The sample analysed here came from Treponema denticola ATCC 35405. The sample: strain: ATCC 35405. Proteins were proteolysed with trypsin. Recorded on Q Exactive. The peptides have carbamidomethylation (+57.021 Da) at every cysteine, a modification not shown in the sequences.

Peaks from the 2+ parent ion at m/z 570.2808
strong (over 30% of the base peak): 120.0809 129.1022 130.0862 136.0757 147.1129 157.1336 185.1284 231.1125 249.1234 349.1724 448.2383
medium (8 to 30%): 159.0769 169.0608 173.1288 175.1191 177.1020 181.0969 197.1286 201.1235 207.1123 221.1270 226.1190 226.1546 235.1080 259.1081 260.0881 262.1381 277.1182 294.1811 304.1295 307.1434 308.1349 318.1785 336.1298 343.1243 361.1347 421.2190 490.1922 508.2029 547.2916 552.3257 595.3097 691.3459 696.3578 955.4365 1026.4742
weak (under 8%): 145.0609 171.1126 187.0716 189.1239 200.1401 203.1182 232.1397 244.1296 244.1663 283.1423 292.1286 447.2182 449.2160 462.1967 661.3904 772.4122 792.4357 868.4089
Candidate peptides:
* IASGDTFVSDK, 99%
Modifications: none; Molecular formula: C49H78N12O19; Monoisotopic mass: 1138.5506 Da; Intensity explained: 47%; Cleavages seen: 9 of 10; Protein match: adenosylhomocysteine nucleosidase (TDE_0105, Q73RI3)
Ion assignments: 120.0809 (imm(F)), 129.1022 (y1-H2O), 130.0862 (y1-NH3), 147.1129 (y1), 157.1336 (a2), 185.1284 (b2), 244.1296 (y2-H2O), 244.1663 (a3), 260.0881 (int(SGD)), 262.1381 (y2), 349.1724 (y3), 361.1347 (int(SGDT)), 448.2383 (y4), 595.3097 (y5), 696.3578 (y6), 868.4089 (y8), 955.4365 (y9), 1026.4742 (y10)